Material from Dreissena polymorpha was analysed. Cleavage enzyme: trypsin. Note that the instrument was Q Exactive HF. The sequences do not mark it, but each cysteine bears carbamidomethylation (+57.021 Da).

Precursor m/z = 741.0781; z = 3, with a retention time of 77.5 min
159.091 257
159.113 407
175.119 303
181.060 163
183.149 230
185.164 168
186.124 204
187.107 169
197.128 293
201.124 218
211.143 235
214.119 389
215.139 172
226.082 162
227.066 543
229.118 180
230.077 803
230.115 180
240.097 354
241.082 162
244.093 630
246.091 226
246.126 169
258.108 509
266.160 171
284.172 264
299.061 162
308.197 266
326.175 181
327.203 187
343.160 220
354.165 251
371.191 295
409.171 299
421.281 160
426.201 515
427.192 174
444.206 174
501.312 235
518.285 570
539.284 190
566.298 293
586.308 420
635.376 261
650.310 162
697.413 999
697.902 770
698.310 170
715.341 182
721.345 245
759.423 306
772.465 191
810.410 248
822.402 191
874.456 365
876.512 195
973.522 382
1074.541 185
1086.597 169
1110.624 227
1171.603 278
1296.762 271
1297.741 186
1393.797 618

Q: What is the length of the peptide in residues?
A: 19 amino acid residues.

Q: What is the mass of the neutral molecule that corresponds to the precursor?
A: It is 2220.212 Da, since (m/z − 1.00728) × 3 gives that value.

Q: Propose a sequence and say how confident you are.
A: QEIVNMIPPLLVDIQPHHK
Estimated confidence: near certain, 99%

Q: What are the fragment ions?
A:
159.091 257 ?
159.113 407 ?
175.119 303 ?
181.060 163 ?
183.149 230 ?
185.164 168 ?
186.124 204 ?
187.107 169 ?
197.128 293 ?
201.124 218 ?
211.143 235 ?
214.119 389 ?
215.139 172 ?
226.082 162 ?
227.066 543 ?
229.118 180 ?
230.077 803 ?
230.115 180 a2
240.097 354 b2-H2O
241.082 162 b2-NH3
244.093 630 ?
246.091 226 ?
246.126 169 ?
258.108 509 b2
266.160 171 y2-H2O
284.172 264 y2
299.061 162 ?
308.197 266 IPP internal
326.175 181 ?
327.203 187 IVN internal
343.160 220 ?
354.165 251 b3-NH3
371.191 295 b3
409.171 299 ?
421.281 160 IPPL internal
426.201 515 ?
427.192 174 ?
444.206 174 ?
501.312 235 ?
518.285 570 y4
539.284 190 ?
566.298 293 b5-H2O
586.308 420 ?
635.376 261 PPLLVD internal
650.310 162 ?
697.413 999 y12++
697.902 770 ?
698.310 170 b6-NH3
715.341 182 b6
721.345 245 ?
759.423 306 y6
772.465 191 ?
810.410 248 b7-H2O
822.402 191 ?
874.456 365 y7
876.512 195 ?
973.522 382 y8
1074.541 185 ?
1086.597 169 y9
1110.624 227 ?
1171.603 278 ?
1296.762 271 y11
1297.741 186 ?
1393.797 618 y12

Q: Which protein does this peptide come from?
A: SAM-dependent MTase RsmB/NOP-type domain-containing protein (DPMN_175301, A0A9D4IH51), residues 158 to 176; it is shared, with other genes numbering 1.

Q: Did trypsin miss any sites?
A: Zero.